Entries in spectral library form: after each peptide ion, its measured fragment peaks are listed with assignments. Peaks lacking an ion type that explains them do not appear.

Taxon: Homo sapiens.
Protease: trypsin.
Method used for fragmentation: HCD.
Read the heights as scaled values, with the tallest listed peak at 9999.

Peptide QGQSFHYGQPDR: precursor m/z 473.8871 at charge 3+
```text
m/z:101.07 | I:3134 | id:a1
m/z:110.07 | I:9999 | id:immonium H
m/z:120.08 | I:2656 | id:immonium F
m/z:136.08 | I:4199 | id:immonium Y
m/z:158.09 | I:964 | id:a2
m/z:168.08 | I:887 | id:b2-H2O
m/z:169.06 | I:3530 | id:b2-NH3
m/z:175.12 | I:7846 | id:y1
m/z:186.09 | I:2717 | id:b2
m/z:194.10 | I:1017 | id:y3++
m/z:285.14 | I:1235 | id:internal FH
m/z:290.15 | I:715 | id:y2
m/z:297.12 | I:1759 | id:b3-NH3
m/z:301.13 | I:592 | id:internal HY
m/z:334.15 | I:1924 | id:b6-H2O++
m/z:370.17 | I:923 | id:y3-NH3
m/z:372.17 | I:1092 | id:internal SFH
m/z:387.20 | I:7319 | id:y3
m/z:436.71 | I:3210 | id:y7++
m/z:467.88 | I:2588 | id:precursor-H2O+++
m/z:510.24 | I:590 | id:y8++
m/z:515.26 | I:669 | id:y4
m/z:530.24 | I:1428 | id:b5-H2O
m/z:553.76 | I:1998 | id:y9++
m/z:572.28 | I:6293 | id:y5
m/z:609.28 | I:1315 | id:y10-NH3++
m/z:646.30 | I:1011 | id:y11++
m/z:667.30 | I:932 | id:b6-H2O
m/z:718.32 | I:642 | id:y6-NH3
m/z:735.35 | I:6635 | id:y6
m/z:872.41 | I:1310 | id:y7
m/z:888.37 | I:784 | id:b8-NH3
```
Probability: 99%

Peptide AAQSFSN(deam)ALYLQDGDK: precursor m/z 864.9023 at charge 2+
```text
m/z:115.09 | I:958 | id:a2
m/z:120.08 | I:1012 | id:immonium F
m/z:129.10 | I:419 | id:y1-H2O
m/z:143.08 | I:1537 | id:b2
m/z:147.11 | I:703 | id:y1
m/z:198.09 | I:1163 | id:internal QS-H2O
m/z:200.10 | I:766 | id:internal AQ
m/z:207.11 | I:646 | id:internal SF-CO
m/z:216.10 | I:1179 | id:internal QS
m/z:217.10 | I:550 | id:internal SF-H2O
m/z:235.11 | I:802 | id:internal SF
m/z:271.14 | I:1858 | id:b3
m/z:319.16 | I:2449 | id:y3
m/z:340.16 | I:1742 | id:b4-H2O
m/z:358.17 | I:1691 | id:b4
m/z:434.19 | I:3406 | id:y4
m/z:477.25 | I:939 | id:a5
m/z:487.23 | I:1586 | id:b5-H2O
m/z:505.24 | I:1394 | id:b5
m/z:544.24 | I:801 | id:y5-H2O
m/z:545.22 | I:1419 | id:y5-NH3
m/z:562.25 | I:2930 | id:y5
m/z:574.26 | I:624 | id:b6-H2O
m/z:592.27 | I:620 | id:b6
m/z:675.33 | I:5701 | id:y6
m/z:760.33 | I:649 | id:b8-H2O
m/z:778.33 | I:477 | id:b8
m/z:784.87 | I:1054 | id:y14-H2O++
m/z:838.39 | I:6313 | id:y7
m/z:855.91 | I:567 | id:precursor-H2O++
m/z:856.41 | I:898 | id:precursor-H2O++ M+1
m/z:873.41 | I:415 | id:b9-H2O
m/z:891.42 | I:628 | id:b9
m/z:951.48 | I:5120 | id:y8
m/z:1022.52 | I:2799 | id:y9
m/z:1054.48 | I:465 | id:b10
m/z:1137.54 | I:5707 | id:y10
m/z:1206.56 | I:684 | id:y11-H2O
m/z:1224.57 | I:9999 | id:y11
m/z:1371.65 | I:1998 | id:y12
m/z:1458.68 | I:2197 | id:y13
```
Probability: 90%

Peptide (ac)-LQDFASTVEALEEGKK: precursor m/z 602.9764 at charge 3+
```text
m/z:120.08 | I:2608 | id:immonium F
m/z:128.11 | I:9611 | id:a1
m/z:129.10 | I:5822 | id:y1-H2O
m/z:130.09 | I:766 | id:y1-NH3
m/z:147.11 | I:1961 | id:y1
m/z:173.13 | I:2789 | id:internal TV-CO
m/z:186.12 | I:1472 | id:internal GK
m/z:201.12 | I:3942 | id:internal TV
m/z:215.14 | I:918 | id:internal LE-CO
m/z:225.12 | I:780 | id:internal LE-H2O
m/z:229.12 | I:1077 | id:internal VE
m/z:235.11 | I:4316 | id:internal DF-CO
m/z:243.13 | I:863 | id:internal LE
m/z:244.09 | I:926 | id:internal QD
m/z:263.10 | I:3583 | id:internal DF
m/z:266.15 | I:1921 | id:b2-H2O
m/z:275.21 | I:1074 | id:y2
m/z:284.16 | I:2255 | id:b2
m/z:332.23 | I:3092 | id:y3
m/z:334.14 | I:1380 | id:internal DFA
m/z:381.18 | I:1474 | id:b3-H2O
m/z:391.16 | I:897 | id:internal QDF
m/z:399.19 | I:4375 | id:b3
m/z:443.24 | I:735 | id:y8-H2O++
m/z:443.26 | I:986 | id:y4-H2O
m/z:461.27 | I:3259 | id:y4
m/z:518.26 | I:1234 | id:a4
m/z:546.26 | I:3441 | id:b4
m/z:590.32 | I:3276 | id:y5
m/z:599.28 | I:860 | id:b5-H2O
m/z:617.29 | I:2117 | id:b5
m/z:686.32 | I:1101 | id:b6-H2O
m/z:703.40 | I:3426 | id:y6
m/z:774.44 | I:6397 | id:y7
m/z:885.47 | I:2152 | id:y8-H2O
m/z:903.48 | I:9999 | id:y8
m/z:1002.55 | I:3573 | id:y9
m/z:1103.59 | I:1684 | id:y10
m/z:1172.61 | I:934 | id:y11-H2O
m/z:1190.62 | I:2989 | id:y11
m/z:1261.66 | I:1174 | id:y12
```
Probability: 99%

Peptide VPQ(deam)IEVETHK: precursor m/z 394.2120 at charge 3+
```text
m/z:102.06 | I:4011 | id:immonium E
m/z:110.07 | I:3703 | id:immonium H
m/z:129.10 | I:2746 | id:y1-H2O
m/z:130.09 | I:2084 | id:y1-NH3
m/z:147.11 | I:2883 | id:y1
m/z:169.13 | I:1063 | id:a2
m/z:193.11 | I:777 | id:y3++
m/z:197.13 | I:2051 | id:b2
m/z:199.11 | I:6137 | id:internal PQ(deam)-CO
m/z:215.14 | I:1908 | id:internal Q(deam)I-CO
m/z:227.10 | I:9999 | id:internal PQ(deam)
m/z:239.11 | I:2192 | id:internal TH
m/z:243.13 | I:881 | id:internal Q(deam)I
m/z:248.63 | I:996 | id:y4-H2O++
m/z:266.16 | I:1308 | id:y2-H2O
m/z:284.17 | I:2971 | id:y2
m/z:307.17 | I:721 | id:y5++
m/z:326.17 | I:1312 | id:b3
m/z:340.19 | I:3083 | id:internal PQ(deam)I
m/z:361.19 | I:4357 | id:y9+++
m/z:367.21 | I:385 | id:y3-H2O
m/z:368.16 | I:746 | id:internal ETH
m/z:385.22 | I:2990 | id:y3
m/z:428.23 | I:382 | id:y7++
m/z:439.26 | I:440 | id:b4
m/z:469.23 | I:3942 | id:internal PQ(deam)IE
m/z:483.75 | I:774 | id:y8-H2O++
m/z:496.25 | I:2243 | id:y4-H2O
m/z:514.26 | I:3774 | id:y4
m/z:532.28 | I:818 | id:y9-H2O++
m/z:540.30 | I:609 | id:a5
m/z:541.28 | I:3840 | id:y9++
m/z:568.30 | I:2265 | id:b5
m/z:613.33 | I:2428 | id:y5
m/z:724.36 | I:1672 | id:y6-H2O
m/z:742.37 | I:3205 | id:y6
m/z:855.46 | I:5175 | id:y7
m/z:966.49 | I:900 | id:y8-H2O
m/z:984.50 | I:2851 | id:y8
```
Probability: 99%